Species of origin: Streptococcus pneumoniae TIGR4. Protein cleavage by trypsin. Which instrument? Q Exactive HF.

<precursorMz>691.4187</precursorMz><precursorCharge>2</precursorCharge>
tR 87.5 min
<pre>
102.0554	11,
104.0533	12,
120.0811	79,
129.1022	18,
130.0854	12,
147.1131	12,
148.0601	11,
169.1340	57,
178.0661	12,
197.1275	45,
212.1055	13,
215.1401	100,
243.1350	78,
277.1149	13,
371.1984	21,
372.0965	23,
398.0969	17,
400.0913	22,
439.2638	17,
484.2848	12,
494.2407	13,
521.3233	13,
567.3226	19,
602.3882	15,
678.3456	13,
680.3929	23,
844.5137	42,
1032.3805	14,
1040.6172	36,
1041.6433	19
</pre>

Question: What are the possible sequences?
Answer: EIVPVLEQLITK 99%

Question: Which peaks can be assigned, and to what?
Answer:
147.11 y1
602.39 y5
844.51 y7
243.14 b2
129.10 y1-H2O
130.09 y1-NH3
102.06 a1
215.14 a2
169.13 internal-VP-CO
197.13 internal-VP

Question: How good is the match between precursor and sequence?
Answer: Compared with the calculated m/z (691.4187), the error amounts to 0.0 ppm.

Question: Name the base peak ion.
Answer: The signal at m/z 215.1401 is annotated a2: the first 2 residues (EI), charge 1+, minus CO.